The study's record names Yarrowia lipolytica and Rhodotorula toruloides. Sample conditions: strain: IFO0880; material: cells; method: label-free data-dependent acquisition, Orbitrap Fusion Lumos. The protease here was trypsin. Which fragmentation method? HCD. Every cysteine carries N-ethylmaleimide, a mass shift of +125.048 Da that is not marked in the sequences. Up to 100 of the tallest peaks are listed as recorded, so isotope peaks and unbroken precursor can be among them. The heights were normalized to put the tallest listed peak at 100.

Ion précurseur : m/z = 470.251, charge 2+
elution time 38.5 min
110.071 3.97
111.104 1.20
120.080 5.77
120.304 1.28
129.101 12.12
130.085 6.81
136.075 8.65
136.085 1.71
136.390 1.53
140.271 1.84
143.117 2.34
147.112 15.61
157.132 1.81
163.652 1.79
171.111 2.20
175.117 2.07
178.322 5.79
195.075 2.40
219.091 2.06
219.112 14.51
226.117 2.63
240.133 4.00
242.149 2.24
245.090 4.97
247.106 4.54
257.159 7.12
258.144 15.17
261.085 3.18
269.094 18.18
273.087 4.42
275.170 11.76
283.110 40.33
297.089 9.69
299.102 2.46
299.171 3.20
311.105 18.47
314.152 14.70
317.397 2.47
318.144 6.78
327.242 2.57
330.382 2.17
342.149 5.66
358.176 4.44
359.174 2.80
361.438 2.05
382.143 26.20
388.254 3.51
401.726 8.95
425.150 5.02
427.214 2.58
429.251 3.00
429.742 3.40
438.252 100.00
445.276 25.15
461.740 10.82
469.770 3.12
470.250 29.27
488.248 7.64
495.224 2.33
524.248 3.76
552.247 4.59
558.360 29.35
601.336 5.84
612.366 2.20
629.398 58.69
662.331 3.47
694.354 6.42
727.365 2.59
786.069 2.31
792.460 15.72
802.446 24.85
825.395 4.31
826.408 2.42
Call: M[Oxidation]YALGIQK
Reliability: very high
Not ruled out: none
Modifications: oxidation on M1
Elemental formula: C42H70N10O12S
Backbone bonds with an ion: 7 of 7
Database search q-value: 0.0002
Observed mass: 938.487 Da
Assignments: 129.10 [y1-H2O+], 130.09 [y1-NH3+], 136.08 [immonium Y], 143.12 [internal LG-CO], 147.11 [y1+], 171.11 [internal LG], 242.15 [internal IQ], 247.11 [b2-CH4SO+], 257.16 [y2-H2O+], 258.14 [y2-NH3+], 275.17 [y2+], 283.11 [a2+], 299.17 [internal GIQ], 311.11 [b2+], 318.14 [b3-CH4SO+], 382.14 [b3+], 388.25 [y3+], 438.25 [parent-CH4SO++], 445.28 [y4+], 461.74 [parent-NH3++], 470.25 [parent++], 488.25 [b5-CH4SO+], 495.22 [b4+], 524.25 [a5+], 552.25 [b5+], 558.36 [y5+], 601.34 [b6-CH4SO+], 612.37 [y6-NH3+], 629.40 [y6+], 792.46 [y7+]